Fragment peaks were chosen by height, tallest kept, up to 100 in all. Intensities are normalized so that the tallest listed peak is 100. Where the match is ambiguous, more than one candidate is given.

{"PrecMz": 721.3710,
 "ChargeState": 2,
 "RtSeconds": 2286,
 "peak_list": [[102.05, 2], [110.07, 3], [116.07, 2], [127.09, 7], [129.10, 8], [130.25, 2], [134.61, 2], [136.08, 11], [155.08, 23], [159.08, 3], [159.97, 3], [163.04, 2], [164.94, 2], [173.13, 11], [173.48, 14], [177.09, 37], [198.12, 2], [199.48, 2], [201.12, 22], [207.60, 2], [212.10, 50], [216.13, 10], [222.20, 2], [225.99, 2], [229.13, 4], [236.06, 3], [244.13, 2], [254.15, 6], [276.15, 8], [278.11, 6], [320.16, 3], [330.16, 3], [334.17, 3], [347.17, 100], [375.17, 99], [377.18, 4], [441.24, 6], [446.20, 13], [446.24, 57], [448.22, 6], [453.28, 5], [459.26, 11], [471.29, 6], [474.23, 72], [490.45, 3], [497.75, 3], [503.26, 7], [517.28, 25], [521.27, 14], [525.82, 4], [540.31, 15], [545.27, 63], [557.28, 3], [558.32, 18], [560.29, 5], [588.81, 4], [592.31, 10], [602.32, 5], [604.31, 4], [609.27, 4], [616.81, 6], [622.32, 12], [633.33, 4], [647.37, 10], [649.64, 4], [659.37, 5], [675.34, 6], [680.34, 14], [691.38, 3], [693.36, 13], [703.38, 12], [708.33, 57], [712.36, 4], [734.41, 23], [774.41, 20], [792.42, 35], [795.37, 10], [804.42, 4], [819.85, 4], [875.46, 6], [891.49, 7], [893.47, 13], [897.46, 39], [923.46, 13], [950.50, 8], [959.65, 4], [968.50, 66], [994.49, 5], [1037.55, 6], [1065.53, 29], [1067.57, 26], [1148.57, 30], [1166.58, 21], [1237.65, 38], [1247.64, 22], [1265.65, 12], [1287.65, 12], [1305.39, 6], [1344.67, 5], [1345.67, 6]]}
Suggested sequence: PGGYVAYSKAATVTG
Conf.: high, 99%
PTMs: none; Intensity explained: 75%; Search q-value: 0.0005; Source protein: Transferrin receptor protein 1 (TFRC, P02786); Position in protein: 216-230; Observed mass: 1440.727 Da; Residues whose order the peaks leave open: T14-G15
Peak assignments:
127.09: a2
136.08: Imm-Y
155.08: b2
159.08: y2-H2O
173.13: int. TV-CO
177.09: y2
198.12: int. SK-H2O
201.12: int. TV
212.10: b3
216.13: int. SK
244.13: int. AAT
276.15: y3
278.11: int. GGY
320.16: int. GYV
334.17: int. YVA
347.17: a4
375.17: b4
377.18: int. GGYV
446.24: a5
474.23: b5
497.75: b10^2
517.28: a6
545.27: b6
633.33: b13^2
647.37: y7
675.34: b14-NH3^2
680.34: a7
708.33: b7
712.36: parent-H2O^2
734.41: y8
795.37: b8
897.46: y9
923.46: b9
950.50: y10-H2O
968.50: y10
994.49: b10
1065.53: b11
1067.57: y11
1148.57: b12-H2O
1166.58: b12
1237.65: a13
1247.64: b13-H2O
1265.65: b13
1287.65: y13
1344.67: y14
1345.67: y14 iso1

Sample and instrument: Taxonomy: Homo sapiens. Conditions of this sample: material: B lymphoblastoid cells (EBV-transformed), HLA-DQ8 immunopurified peptides; extract: anti-HLA-DQ immunoaffinity, acid elution. Was there a digestion step? No, the peptides were measured without protease treatment. The peptides were measured on Orbitrap Fusion.